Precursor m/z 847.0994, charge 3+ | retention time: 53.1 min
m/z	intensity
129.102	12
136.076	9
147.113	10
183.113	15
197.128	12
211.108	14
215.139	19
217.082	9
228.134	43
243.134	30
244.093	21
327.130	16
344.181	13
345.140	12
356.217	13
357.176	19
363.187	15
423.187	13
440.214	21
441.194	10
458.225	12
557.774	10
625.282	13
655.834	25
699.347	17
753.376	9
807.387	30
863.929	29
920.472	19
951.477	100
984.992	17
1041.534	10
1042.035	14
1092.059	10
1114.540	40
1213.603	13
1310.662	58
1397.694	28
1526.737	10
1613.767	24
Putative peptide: INETLELLSESPVYPTKFDSEK, probability 99%
Mods: none | Mass error: +0.9 ppm | Backbone bonds with an ion: 17 of 21 | Protein: Titin (TTN, Q8WZ42) | Position in protein: 3477-3498 | Order taken from the database: I1-N2, P15-T16, F18-D19, S20-E21
What each peak is: 951.477 [y8], 1310.662 [y11], 228.134 [b2], 1114.540 [y9], 807.387 [y14^2+], 243.134 [int LE], 863.929 [y15^2+], 1397.694 [y12], 655.834 [y11^2+], 1613.767 [y14], 244.093 [int NE], 440.214 [b4-18], 357.176 [b3], 920.472 [y16^2+], 215.139 [int TL], 699.347 [y12^2+], 984.992 [y17^2+], 327.130 [int NET-18], 363.187 [y3], 211.108 [b2-17], 1042.035 [y18^2+ isotope], 1213.603 [y10], 356.217 [int LEL], 625.282 [y5], 344.181 [int ETL], 197.128 [int PV], 345.140 [int NET], 458.225 [b4], 129.102 [y1-18], 557.774 [y9^2+], 147.113 [y1], 1041.534 [y18^2+], 1092.059 [y19^2+], 441.194 [b4-17], 1526.737 [y13], 136.076 [immonium Y], 217.082 [int SE], 753.376 [y6]

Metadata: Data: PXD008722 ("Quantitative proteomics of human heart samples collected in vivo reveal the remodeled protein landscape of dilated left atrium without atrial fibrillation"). The specimen is from Homo sapiens. Protease for the digest: trypsin. The instrument in this experiment was Q Exactive; ions were fragmented by HCD.